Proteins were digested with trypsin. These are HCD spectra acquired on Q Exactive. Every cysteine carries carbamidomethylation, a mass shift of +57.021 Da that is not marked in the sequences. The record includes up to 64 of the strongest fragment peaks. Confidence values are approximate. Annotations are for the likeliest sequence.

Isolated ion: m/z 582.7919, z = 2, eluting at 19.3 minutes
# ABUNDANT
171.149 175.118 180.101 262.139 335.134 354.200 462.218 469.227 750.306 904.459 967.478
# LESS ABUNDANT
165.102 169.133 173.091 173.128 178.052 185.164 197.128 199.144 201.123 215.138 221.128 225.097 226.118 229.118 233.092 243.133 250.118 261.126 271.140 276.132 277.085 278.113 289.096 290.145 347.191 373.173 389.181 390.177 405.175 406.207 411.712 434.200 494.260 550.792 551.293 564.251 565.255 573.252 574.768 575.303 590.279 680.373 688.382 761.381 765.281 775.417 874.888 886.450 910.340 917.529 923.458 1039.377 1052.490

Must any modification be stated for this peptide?
Yep: oxidation on M2.

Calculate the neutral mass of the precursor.
First m/z − 1.00728, then × 2: 1163.569 Da.

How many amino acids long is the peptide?
10 residues.

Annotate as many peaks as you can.
347.191 → y_3 +AEK
462.218 → y_4 +D
575.303 → y_5 +I
688.382 → y_6 +I
775.417 → y_7 +S
904.459 → y_8 +E
261.126 → b_2 +LM[+15.9949]
590.279 → b_5 +ESI
886.450 → y_8-H2O
197.128 → b_2-CH4SO
550.792 → prec-CH4SO²⁺
551.293 → prec-CH4SO²⁺ isotope

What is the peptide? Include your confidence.
LM[+15.9949]ESIIDAEK
Confidence in the match: 99%
Likely co-fragmented peptide: YNGVFQECCQAEDK (3+), giving y_2 262.139, b_2 278.113, b_3 335.134, b_4 434.200, y_6 750.306, y_7 910.340, y_8 1039.377